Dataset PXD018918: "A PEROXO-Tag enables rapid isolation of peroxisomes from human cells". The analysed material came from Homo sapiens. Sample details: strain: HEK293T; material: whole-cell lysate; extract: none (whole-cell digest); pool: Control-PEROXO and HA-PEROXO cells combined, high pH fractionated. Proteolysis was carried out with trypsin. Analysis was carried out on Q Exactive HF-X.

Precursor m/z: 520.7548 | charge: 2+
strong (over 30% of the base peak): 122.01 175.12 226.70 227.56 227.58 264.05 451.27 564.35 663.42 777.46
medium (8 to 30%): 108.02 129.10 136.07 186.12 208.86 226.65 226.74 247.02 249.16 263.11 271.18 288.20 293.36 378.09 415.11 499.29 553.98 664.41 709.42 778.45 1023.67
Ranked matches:
#1 C(+45.99)NNVLYIR, confident, 99%
Modifications: methylthio (MMTS) blocking on C1; Chemical formula: C44H73N13O12S2; Monoisotopic mass: 1039.4943 Da; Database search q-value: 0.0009; Protein: Small nuclear ribonucleoprotein F (SNRPF, P62306); Location: 66-73; Species: Homo sapiens; Neutral mass: 1039.495 Da
Matched peaks:
y1: 175.12
y2: 288.20
y3: 451.27
y4: 564.35
y5: 663.42
y6: 777.46
b2: 264.05
b3: 378.09
y2-NH3: 271.18
b2-NH3: 247.02
a1: 122.01
immonium Y: 136.07